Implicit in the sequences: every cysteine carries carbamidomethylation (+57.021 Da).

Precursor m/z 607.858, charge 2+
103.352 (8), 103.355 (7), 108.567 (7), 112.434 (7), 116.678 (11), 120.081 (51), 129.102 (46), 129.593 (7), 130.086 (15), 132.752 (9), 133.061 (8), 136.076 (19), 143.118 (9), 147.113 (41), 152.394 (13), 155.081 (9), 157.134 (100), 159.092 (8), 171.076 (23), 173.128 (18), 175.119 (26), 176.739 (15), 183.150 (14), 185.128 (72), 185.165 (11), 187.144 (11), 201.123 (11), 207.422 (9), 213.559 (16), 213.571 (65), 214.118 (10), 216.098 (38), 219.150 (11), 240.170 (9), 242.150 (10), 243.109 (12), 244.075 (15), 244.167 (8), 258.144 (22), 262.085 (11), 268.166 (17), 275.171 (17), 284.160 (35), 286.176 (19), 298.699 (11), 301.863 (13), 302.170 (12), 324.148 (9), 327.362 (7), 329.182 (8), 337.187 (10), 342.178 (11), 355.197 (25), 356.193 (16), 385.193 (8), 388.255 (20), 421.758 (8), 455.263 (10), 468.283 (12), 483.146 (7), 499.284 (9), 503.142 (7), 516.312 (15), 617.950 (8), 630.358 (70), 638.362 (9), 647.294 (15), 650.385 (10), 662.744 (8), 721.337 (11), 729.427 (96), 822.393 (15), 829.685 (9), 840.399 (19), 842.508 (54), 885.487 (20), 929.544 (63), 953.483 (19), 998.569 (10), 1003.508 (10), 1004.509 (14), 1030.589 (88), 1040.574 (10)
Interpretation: ALTSLVNQIQK
Reliability: almost certain, 99%
Mods: none | Cleavages seen: 9 of 10 | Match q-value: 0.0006 | Source protein: Uncharacterized protein (AWC38_SpisGene4292, A0A2B4SPA7) | Residues: 348-358 | Residues the ladder does not order: A1-L2
Ion assignments:
y(1)-18: 129.102
y(1)-17: 130.086
y(1): 147.113
a(2): 157.134
int SL-28: 173.128
b(2): 185.128
int SL: 201.123
int VN: 214.118
int QI: 242.150
int NQ: 243.109
y(2)-17: 258.144
b(3)-18: 268.166
y(2): 275.171
int LTS-18: 284.160
b(3): 286.176
int LTS: 302.170
int VNQ: 342.178
b(4)-18: 355.197
int NQI: 356.193
y(3): 388.255
y(7)^2+: 421.758
int LVNQ: 455.263
b(5)-18: 468.283
y(4)-17: 499.284
y(4): 516.312
y(5): 630.358
y(6): 729.427
y(7): 842.508
y(8): 929.544
y(9): 1030.589

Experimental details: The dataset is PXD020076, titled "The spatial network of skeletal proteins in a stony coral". Sample: Stylophora pistillata. Experimental condition: material: skeleton (cleaned skeletal powder); treatment: BS3 cross-linking; extract: EDTA-soluble skeletal organic matrix. Protease used: trypsin. Recorded on Q Exactive HF.